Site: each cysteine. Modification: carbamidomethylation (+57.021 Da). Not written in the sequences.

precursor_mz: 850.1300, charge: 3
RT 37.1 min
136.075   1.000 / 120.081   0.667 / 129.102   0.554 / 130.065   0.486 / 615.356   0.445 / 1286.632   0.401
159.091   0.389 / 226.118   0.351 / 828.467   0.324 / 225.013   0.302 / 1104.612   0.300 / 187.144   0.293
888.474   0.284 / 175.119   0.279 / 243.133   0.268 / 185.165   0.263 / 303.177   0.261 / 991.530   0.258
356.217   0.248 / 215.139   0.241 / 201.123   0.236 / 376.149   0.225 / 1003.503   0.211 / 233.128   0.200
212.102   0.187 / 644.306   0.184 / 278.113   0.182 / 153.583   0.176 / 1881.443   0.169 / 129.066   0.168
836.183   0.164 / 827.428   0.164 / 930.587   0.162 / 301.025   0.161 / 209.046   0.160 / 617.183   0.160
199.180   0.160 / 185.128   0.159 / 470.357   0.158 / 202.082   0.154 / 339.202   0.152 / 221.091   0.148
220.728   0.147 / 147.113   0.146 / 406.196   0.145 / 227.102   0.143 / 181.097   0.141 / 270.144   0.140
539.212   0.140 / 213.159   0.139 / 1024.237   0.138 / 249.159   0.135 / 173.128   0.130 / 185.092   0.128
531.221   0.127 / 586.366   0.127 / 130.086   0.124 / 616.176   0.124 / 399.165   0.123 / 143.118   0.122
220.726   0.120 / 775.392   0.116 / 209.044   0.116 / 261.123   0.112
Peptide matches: {"IVLELYPYDPQILYNVGAIQAR": "fairly confident"}
Precursor mass error: -2.2 ppm | Cleavages seen: 6 of 21 | Species: Kuenenia stuttgartiensis | Measured neutral mass: 2547.368 Da
Interpreted peaks:
136.075   1.000 Imm-Y / 120.081   0.667 unassigned / 129.102   0.554 unassigned / 130.065   0.486 unassigned / 615.356   0.445 y6 / 1286.632   0.401 unassigned
159.091   0.389 unassigned / 226.118   0.351 unassigned / 828.467   0.324 y8 / 225.013   0.302 unassigned / 1104.612   0.300 y10 / 187.144   0.293 unassigned
888.474   0.284 unassigned / 175.119   0.279 y1 / 243.133   0.268 unassigned / 185.165   0.263 a2 / 303.177   0.261 unassigned / 991.530   0.258 y9
356.217   0.248 internal-LEL / 215.139   0.241 unassigned / 201.123   0.236 unassigned / 376.149   0.225 internal-PYD / 1003.503   0.211 unassigned / 233.128   0.200 unassigned
212.102   0.187 unassigned / 644.306   0.184 unassigned / 278.113   0.182 unassigned / 153.583   0.176 unassigned / 1881.443   0.169 unassigned / 129.066   0.168 unassigned
836.183   0.164 unassigned / 827.428   0.164 unassigned / 930.587   0.162 unassigned / 301.025   0.161 unassigned / 209.046   0.160 unassigned / 617.183   0.160 unassigned
199.180   0.160 unassigned / 185.128   0.159 unassigned / 470.357   0.158 unassigned / 202.082   0.154 unassigned / 339.202   0.152 internal-PQI / 221.091   0.148 unassigned
220.728   0.147 unassigned / 147.113   0.146 unassigned / 406.196   0.145 internal-ELY / 227.102   0.143 unassigned / 181.097   0.141 unassigned / 270.144   0.140 unassigned
539.212   0.140 internal-YPYD / 213.159   0.139 b2 / 1024.237   0.138 unassigned / 249.159   0.135 unassigned / 173.128   0.130 unassigned / 185.092   0.128 unassigned
531.221   0.127 unassigned / 586.366   0.127 unassigned / 130.086   0.124 unassigned / 616.176   0.124 unassigned / 399.165   0.123 unassigned / 143.118   0.122 unassigned
220.726   0.120 unassigned / 775.392   0.116 unassigned / 209.044   0.116 unassigned / 261.123   0.112 unassigned

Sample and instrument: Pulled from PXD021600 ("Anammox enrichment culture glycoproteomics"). The study's record names Candidatus Kuenenia stuttgartensis and Candidatus Brocadia sapporoensis. Experimental condition: material: enrichment culture biomass. For digestion, trypsin was used. Fragmentation: HCD; instrument: Q Exactive.